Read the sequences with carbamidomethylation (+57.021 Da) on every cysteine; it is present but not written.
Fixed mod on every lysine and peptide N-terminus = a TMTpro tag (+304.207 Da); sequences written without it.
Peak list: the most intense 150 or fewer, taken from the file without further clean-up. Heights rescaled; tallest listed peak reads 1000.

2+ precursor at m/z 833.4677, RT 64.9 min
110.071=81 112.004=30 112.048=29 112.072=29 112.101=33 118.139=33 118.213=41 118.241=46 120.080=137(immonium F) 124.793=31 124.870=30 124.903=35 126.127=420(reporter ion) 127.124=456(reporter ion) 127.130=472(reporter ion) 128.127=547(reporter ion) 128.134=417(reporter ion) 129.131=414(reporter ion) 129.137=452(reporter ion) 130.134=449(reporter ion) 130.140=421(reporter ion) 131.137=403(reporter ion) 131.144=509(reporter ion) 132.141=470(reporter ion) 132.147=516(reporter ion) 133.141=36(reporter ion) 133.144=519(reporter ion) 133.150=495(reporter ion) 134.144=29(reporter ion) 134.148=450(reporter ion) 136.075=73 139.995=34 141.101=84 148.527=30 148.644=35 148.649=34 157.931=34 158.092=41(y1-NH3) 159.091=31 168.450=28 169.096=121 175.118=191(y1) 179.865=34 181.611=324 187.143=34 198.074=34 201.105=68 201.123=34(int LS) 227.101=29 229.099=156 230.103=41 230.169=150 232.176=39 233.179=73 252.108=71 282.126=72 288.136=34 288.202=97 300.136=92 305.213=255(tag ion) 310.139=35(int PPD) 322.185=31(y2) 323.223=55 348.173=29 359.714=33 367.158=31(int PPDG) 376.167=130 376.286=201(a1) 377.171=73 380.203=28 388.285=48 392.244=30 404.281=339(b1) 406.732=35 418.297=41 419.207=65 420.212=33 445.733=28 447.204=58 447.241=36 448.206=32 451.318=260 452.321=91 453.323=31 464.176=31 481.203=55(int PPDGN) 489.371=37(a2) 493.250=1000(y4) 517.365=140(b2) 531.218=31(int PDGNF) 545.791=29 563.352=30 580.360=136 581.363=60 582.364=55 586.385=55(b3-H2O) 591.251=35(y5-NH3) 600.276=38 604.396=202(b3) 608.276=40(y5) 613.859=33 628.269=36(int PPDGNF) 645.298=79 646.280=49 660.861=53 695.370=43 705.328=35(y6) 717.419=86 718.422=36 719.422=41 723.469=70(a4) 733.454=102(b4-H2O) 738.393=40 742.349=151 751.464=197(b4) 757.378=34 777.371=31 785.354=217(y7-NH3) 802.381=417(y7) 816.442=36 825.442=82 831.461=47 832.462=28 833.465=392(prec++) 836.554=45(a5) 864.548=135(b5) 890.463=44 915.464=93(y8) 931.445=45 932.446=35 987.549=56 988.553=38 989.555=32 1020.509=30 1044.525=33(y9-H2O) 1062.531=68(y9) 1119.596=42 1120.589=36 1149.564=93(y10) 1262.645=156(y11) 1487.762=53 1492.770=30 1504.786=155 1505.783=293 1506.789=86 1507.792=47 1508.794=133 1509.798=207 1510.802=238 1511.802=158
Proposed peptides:
#1 VLSFIPPDGNFR	firm, 99%
Mods: only the fixed ones; Formula: C72[13C]7H121N17[15N]2O20; Precursor error: -0.1 ppm; Bonds covered: 10 of 11; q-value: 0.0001; Neutral mass: 1664.921 Da; Residues whose order the peaks leave open: G9-N10

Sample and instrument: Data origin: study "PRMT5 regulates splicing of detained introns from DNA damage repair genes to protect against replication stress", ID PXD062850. Material from Homo sapiens was analysed. The sample: material: Merkel cell carcinoma cells. The digesting enzyme was trypsin. Data were collected with HCD fragmentation on Orbitrap Eclipse.